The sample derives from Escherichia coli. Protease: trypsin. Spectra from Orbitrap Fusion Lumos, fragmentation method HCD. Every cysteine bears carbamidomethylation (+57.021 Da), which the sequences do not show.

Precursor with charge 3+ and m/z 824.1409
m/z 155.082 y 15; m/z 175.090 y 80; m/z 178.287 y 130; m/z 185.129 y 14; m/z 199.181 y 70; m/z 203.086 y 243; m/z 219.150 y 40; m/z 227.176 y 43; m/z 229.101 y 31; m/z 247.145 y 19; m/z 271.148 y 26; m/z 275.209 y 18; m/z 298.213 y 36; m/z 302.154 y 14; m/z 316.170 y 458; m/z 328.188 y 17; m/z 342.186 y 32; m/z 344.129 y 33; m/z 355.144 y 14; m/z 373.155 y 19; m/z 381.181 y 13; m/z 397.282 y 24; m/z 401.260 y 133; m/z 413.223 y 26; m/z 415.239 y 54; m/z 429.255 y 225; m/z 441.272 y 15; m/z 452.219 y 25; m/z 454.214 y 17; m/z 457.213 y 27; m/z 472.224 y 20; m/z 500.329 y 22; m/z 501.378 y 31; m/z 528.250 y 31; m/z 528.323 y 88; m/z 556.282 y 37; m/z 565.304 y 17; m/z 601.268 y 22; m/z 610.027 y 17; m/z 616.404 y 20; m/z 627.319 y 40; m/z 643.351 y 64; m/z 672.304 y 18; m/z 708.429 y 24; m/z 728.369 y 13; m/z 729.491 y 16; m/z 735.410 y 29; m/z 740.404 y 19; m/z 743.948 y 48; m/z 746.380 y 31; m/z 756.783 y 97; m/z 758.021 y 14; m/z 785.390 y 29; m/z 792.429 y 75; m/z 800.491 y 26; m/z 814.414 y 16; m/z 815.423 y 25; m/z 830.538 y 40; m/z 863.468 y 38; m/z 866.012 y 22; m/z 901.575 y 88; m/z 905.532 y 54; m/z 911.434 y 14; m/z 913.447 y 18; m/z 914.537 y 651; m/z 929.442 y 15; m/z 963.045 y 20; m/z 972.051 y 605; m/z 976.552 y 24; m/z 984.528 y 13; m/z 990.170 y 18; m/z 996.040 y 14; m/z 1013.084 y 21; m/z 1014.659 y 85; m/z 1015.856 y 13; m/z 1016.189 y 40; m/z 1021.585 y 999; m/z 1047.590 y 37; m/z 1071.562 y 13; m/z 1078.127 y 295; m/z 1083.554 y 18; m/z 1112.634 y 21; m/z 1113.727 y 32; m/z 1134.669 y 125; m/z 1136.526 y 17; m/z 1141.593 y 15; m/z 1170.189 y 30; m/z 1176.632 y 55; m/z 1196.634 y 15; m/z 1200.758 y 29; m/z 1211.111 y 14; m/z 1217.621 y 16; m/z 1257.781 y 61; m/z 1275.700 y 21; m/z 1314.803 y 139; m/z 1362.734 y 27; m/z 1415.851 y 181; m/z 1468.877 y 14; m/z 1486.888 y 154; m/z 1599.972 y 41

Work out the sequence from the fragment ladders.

Precursor neutral mass is 2469.401 Da (m/z 824.1409, charge state 3+).

From a start of water plus a proton (19.018), the y ions read from the C-terminal end:
y2 275.209: +256.191 = possibly K + K
y4 501.378: +226.169 = possibly L/I + L/I
y5 616.404: +115.026 = D
y6 729.491: +113.087 = L/I
y7 830.538: +101.047 = T
y8 901.575: +71.037 = A
y9 1014.659: +113.084 = L/I
y10 1113.727: +99.068 = V
y11 1200.758: +87.031 = S
y12 1257.781: +57.023 = G
y13 1314.803: +57.022 = G
y14 1415.851: +101.048 = T
y15 1486.888: +71.037 = A
y16 1599.972: +113.084 = L/I
Subtract the last y ion from the whole peptide (MH+): 870.44 = a gap, left open

Stepping through the b ions from the N-terminus, beginning from a proton (1.007):
b2 203.086: +202.079 = a mass that would fit A + M, or D + S, or T + T
b3 316.170: +113.084 = L/I
b4 429.255: +113.085 = L/I
b5 528.323: +99.068 = V
b6 643.351: +115.028 = D
b7 740.404: +97.053 = P
b9 984.528: +244.124 = a mass that would fit F + P, or L/I + M

From b 740.404, y 1599.972 and the neutral mass: 131.04 = M

Combined: {202.079}LLVDPMLATGGSVLATLD{226.169}{256.191}. These steps give only the mass of each gap. Each L may be isoleucine.

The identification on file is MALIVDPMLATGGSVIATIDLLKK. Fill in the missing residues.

202.079 = MA (calculated 202.078)
226.169 = LL (calculated 226.168)
256.191 = KK (calculated 256.190)
The whole peptide comes to 2469.395 Da, against 2469.401 measured.

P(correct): 0.99
Peak assignments:
175.09: a2
185.13: internal-AL
199.18: internal-LI-CO
203.09: b2
227.18: internal-LI
229.10: internal-PM
275.21: y2
298.21: internal-ALI
316.17: b3
328.19: internal-IVD
342.19: internal-PML
344.13: internal-DPM
397.28: internal-ALIV
401.26: a4
413.22: internal-PMLA
429.26: b4
441.27: internal-LIVD
457.21: internal-DPML
500.33: a5
501.38: y4
528.32: b5
616.40: y5
643.35: b6
708.43: y14 2+
729.49: y6
740.40: b7
743.95: y15 2+
756.78: y22 3+
800.49: y16 2+
830.54: y7
866.01: y17 2+
901.58: y8
905.53: y18-H2O 2+
914.54: y18 2+
963.05: y19-H2O 2+
972.05: y19 2+
984.53: b9
1014.66: y9
1021.59: y20 2+
1078.13: y21 2+
1113.73: y10
1134.67: y22 2+
1170.19: y23 2+
1200.76: y11
1257.78: y12
1314.80: y13
1415.85: y14
1468.88: y15-H2O
1486.89: y15
1599.97: y16